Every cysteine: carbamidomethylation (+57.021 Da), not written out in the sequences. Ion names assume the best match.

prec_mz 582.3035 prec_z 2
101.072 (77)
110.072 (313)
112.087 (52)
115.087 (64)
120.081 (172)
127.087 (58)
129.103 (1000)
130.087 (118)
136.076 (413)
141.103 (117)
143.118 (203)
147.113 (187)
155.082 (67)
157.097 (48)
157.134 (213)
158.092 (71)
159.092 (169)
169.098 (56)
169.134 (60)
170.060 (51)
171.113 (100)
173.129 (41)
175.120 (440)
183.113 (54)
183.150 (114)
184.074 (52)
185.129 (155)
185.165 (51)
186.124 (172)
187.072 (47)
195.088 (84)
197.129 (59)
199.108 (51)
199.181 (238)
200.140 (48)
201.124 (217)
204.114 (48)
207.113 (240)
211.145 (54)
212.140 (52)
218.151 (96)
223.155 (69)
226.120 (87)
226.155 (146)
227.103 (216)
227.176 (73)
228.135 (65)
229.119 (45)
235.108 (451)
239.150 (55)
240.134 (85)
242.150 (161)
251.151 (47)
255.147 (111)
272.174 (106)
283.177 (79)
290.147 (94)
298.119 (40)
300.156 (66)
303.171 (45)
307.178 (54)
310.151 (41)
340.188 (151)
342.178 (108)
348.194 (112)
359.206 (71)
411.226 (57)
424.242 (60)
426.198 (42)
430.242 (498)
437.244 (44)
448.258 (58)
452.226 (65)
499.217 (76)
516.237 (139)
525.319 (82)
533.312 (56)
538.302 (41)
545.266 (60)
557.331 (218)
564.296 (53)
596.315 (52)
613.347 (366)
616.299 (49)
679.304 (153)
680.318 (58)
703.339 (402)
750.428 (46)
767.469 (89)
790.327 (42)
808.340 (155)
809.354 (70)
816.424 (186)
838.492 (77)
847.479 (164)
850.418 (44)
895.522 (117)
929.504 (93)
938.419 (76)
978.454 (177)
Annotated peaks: y1 +R (175.120), y3 +PS (359.206), y4 +A (430.242), y5 +D (545.266), y6 +A (616.299), y7 +S (703.339), y8 +I (816.424), y9 +L (929.504), b2 +YA (235.108), b3 +L (348.194), y1-NH3 (158.092), y3-NH3 (342.178), a2 (207.113), R-NH3 immonium (112.087), Y immonium (136.076)
Best match: YALISADAPSR, 99%
Modifications: none | Precursor error: -5.0 ppm | Cleavages seen: 8 of 10 | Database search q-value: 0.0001 | Protein match: Phospholipase (NCU06342, Q7S9W4) | Measured neutral mass: 1162.592 Da

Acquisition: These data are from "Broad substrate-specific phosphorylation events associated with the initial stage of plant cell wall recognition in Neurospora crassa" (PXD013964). The sample material stems from Neurospora crassa. Sample details: strain: FGSC 2489; genotype: wild type; medium: Vogel's salts, pre-grown on 2% sucrose; treatment: D-xylose; dose: 2 mM; time: 2 minute. The peptides come from proteins digested with trypsin. The mass spectrometer used for acquisition was Q Exactive.